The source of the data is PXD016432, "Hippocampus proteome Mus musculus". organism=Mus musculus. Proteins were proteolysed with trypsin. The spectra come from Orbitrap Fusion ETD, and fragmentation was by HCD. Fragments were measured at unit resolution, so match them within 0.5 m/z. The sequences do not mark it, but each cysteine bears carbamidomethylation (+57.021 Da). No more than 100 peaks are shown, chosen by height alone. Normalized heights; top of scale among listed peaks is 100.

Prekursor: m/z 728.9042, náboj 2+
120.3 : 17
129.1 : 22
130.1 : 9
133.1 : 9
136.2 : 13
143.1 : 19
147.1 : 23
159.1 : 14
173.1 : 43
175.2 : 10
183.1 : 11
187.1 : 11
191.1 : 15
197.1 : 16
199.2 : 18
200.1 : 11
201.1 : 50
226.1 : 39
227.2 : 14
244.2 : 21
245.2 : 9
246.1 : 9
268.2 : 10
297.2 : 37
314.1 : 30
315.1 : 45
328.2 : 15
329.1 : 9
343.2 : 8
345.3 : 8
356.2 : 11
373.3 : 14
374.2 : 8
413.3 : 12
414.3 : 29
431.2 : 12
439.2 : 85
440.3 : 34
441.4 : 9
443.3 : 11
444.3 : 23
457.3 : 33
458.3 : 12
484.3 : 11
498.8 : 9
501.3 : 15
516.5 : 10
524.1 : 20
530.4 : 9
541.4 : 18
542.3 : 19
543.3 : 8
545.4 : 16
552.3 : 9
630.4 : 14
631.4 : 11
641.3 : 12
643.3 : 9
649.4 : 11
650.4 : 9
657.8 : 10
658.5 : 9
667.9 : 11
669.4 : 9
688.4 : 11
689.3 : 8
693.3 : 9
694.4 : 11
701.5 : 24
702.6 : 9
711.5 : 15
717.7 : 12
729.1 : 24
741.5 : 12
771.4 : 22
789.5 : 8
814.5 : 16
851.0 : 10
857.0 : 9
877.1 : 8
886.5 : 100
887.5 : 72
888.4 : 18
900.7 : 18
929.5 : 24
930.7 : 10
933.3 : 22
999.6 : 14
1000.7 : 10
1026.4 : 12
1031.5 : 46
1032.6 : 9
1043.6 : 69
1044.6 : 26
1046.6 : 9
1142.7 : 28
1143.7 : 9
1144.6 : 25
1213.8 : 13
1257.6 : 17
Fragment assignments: 147.1 y1, 373.3 y3, 501.3 y4, 630.4 y5, 701.5 y6, 814.5 y7, 929.5 y8, 1043.6 y9, 1142.7 y10, 1213.8 y11, 143.1 b1, 244.2 b2, 315.1 b3, 414.3 b4, 643.3 b6, 129.1 y1-H2O, 484.3 y4-NH3, 226.1 b2-H2O, 297.2 b3-H2O, 702.6 y6 isotope, 930.7 y8 isotope, 1044.6 y9 isotope, 1143.7 y10 isotope
Possible sequences:
  (carb)-VTAVNDIAEQLLK | 0.90
Error: +0.4 ppm
Backbone bonds with an ion: 11 of 12
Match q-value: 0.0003